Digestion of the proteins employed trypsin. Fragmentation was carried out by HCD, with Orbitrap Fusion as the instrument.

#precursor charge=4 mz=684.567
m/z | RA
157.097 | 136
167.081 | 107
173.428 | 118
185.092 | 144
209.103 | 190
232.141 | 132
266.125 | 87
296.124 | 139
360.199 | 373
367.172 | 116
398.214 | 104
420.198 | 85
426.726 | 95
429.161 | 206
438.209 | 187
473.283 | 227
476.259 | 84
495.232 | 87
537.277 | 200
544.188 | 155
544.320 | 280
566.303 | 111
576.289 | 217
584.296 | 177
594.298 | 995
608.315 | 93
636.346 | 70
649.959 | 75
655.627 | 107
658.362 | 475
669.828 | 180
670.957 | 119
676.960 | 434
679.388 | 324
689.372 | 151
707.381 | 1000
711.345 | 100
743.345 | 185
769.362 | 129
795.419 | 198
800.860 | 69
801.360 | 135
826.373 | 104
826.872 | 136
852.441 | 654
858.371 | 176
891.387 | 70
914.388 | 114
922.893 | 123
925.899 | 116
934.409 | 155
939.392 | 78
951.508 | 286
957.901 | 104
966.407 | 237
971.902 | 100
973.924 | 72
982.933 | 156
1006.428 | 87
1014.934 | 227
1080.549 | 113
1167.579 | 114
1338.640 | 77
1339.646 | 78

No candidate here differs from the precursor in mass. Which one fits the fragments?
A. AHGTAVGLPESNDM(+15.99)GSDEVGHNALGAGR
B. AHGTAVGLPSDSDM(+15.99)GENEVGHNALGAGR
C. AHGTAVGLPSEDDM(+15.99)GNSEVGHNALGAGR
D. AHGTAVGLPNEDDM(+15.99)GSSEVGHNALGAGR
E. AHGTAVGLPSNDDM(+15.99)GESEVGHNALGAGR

C fits best. Matches among the b and y ions: 25 for A, 23 for B, 30 for C, 24 for D and 25 for E.

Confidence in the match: near certain, 99%
Matched peaks: int(VG) at 157.097 | int(PS-H2O) at 167.081 | int(PS) at 185.092 | b2 at 209.103 | y2 at 232.141 | b3 at 266.125 | y4 at 360.199 | b4 at 367.172 | y8²⁺ at 398.214 | b5-H2O at 420.198 | y9²⁺ at 426.726 | int(PSED) at 429.161 | b5 at 438.209 | y5 at 473.283 | y10²⁺ at 476.259 | b6 at 537.277 | int(PSEDD) at 544.188 | y6 at 544.320 | a7 at 566.303 | b7-H2O at 576.289 | y12²⁺ at 584.296 | b7 at 594.298 | y7 at 658.362 | y14²⁺ at 669.828 | y20³⁺ at 676.960 | a8 at 679.388 | b8-H2O at 689.372 | b8 at 707.381 | y15-CH4SO²⁺ at 711.345 | y15²⁺ at 743.345 | y8 at 795.419 | y16²⁺ at 800.860 | y17-CH4SO²⁺ at 826.373 | y17-CH4SO²⁺ iso1 at 826.872 | y9 at 852.441 | y17²⁺ at 858.371 | y18-NH3²⁺ at 914.388 | y18²⁺ at 922.893 | y19-CH4SO²⁺ at 934.409 | y10 at 951.508 | y19-NH3²⁺ at 957.901 | y19²⁺ at 966.407 | y20-CH4SO²⁺ at 982.933 | y20-NH3²⁺ at 1006.428 | y20²⁺ at 1014.934 | y11 at 1080.549 | y12 at 1167.579 | y14 at 1338.640 | y14 iso1 at 1339.646